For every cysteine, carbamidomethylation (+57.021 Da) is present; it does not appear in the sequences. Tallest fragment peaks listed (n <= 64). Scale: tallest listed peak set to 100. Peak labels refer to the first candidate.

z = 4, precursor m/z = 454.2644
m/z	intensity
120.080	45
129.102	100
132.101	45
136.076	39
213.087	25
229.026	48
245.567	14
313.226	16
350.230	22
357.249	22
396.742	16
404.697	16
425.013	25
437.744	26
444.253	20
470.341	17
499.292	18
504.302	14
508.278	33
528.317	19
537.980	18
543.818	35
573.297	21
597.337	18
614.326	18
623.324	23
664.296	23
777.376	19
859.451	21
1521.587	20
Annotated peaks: 357.249 [y3 +PIK]; 470.341 [y4 +L]; 444.253 [b8++]; 508.278 [b9++ +Q]; 623.324 [b11++ +ET]; 129.102 [y1-H2O]; 614.326 [b11-H2O++]
Peptide: KESSIRSVQETVLPIK 90%
Elemental formula: C79H140N22O26
Theoretical neutral mass: 1813.0309 Da
Error: -1.3 ppm
Share of listed intensity explained: 29%
Measured neutral mass: 1813.028 Da
Order taken from the database: K1-V8, E10-T11, P14-K16

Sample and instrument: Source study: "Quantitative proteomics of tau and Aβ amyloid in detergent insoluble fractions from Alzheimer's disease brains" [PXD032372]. Species sampled: Homo sapiens. Sample conditions: material: frontal cortex; clinical group: Alzheimer's disease. Digested with Lys-N. Instrument used: Orbitrap Eclipse. Fragmentation used: HCD.